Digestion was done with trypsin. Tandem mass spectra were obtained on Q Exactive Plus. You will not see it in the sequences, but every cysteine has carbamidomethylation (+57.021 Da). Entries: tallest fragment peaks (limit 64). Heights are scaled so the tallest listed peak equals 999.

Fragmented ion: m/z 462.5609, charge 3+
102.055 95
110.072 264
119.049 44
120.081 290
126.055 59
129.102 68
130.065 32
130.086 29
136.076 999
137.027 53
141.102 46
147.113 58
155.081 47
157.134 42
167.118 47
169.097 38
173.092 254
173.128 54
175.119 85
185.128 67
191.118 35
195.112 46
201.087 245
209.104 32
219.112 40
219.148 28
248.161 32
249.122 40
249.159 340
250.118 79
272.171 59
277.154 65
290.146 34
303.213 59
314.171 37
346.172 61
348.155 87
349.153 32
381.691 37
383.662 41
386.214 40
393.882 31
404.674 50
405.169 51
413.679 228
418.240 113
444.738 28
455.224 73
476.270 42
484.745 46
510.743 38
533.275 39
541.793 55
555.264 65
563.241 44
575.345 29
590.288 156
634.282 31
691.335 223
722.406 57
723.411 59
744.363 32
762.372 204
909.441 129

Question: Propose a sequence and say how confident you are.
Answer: {"YLAEFATGDDRK": "99%"}

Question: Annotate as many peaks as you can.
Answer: 102.06 [immonium E], 120.08 [immonium F], 129.10 [y1-H2O+], 130.09 [y1-NH3+], 136.08 [immonium Y], 147.11 [y1+], 155.08 [int(AT-H2O)], 157.13 [int(LA-CO)], 173.09 [int(AT)], 185.13 [int(LA)], 191.12 [int(FA-CO)], 201.09 [int(AE)], 219.11 [int(FA)], 249.16 [a2+], 277.15 [b2+], 303.21 [y2+], 314.17 [int(LAE)], 346.17 [y6++], 348.16 [int(AEF)], 381.69 [y7++], 418.24 [y3+], 455.22 [y8++], 510.74 [y9-H2O++], 555.26 [y10++], 590.29 [y5+], 691.34 [y6+], 744.36 [y7-H2O+], 762.37 [y7+], 909.44 [y8+]

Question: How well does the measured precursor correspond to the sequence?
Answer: The computed m/z is 462.5614; the error is therefore -1.0 ppm.

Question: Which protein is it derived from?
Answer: 14-3-3 protein epsilon (5574404, Q16QZ7), residues 131 to 142.

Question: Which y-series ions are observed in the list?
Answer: y1, y2, y3, y5, y6, y7, y8 and y10.

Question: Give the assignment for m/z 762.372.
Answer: The peak at m/z 762.372 comes from y7+, that is, the last 7 residues (ATGDDRK), charge 1+.